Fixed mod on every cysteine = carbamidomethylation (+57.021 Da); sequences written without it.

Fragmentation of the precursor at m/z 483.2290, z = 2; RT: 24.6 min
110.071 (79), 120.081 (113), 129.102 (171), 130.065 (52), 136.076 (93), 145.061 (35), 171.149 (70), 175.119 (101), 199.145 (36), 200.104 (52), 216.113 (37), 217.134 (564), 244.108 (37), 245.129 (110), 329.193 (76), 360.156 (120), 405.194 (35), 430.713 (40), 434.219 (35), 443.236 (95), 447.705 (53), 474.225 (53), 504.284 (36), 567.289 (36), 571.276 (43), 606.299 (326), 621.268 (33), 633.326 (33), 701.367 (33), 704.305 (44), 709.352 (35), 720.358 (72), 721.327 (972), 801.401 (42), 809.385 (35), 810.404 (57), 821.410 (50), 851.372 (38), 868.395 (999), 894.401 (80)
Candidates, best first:
1. PFDYNGPR, probability 0.99
Molecular formula: C44H60N12O13; Monoisotopic mass: 964.4403 Da; Mass error: +3.3 ppm; Matched intensity: 74%; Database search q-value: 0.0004; Species: Mus musculus; Order not shown by the fragments: G6-P7
Assignments: 120.08 -> imm F | 136.08 -> imm Y | 175.12 -> y1 | 217.13 -> a2 | 245.13 -> b2 | 329.19 -> y3 | 360.16 -> b3 | 443.24 -> y4 | 474.23 -> precursor-H2O 2+ | 606.30 -> y5 | 704.31 -> y6-NH3 | 721.33 -> y6 | 851.37 -> y7-NH3 | 868.40 -> y7

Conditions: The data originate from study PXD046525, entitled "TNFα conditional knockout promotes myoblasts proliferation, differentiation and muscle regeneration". Organism of origin: Mus musculus. Enzyme: trypsin. Run on Orbitrap Exploris 480, fragmented with HCD.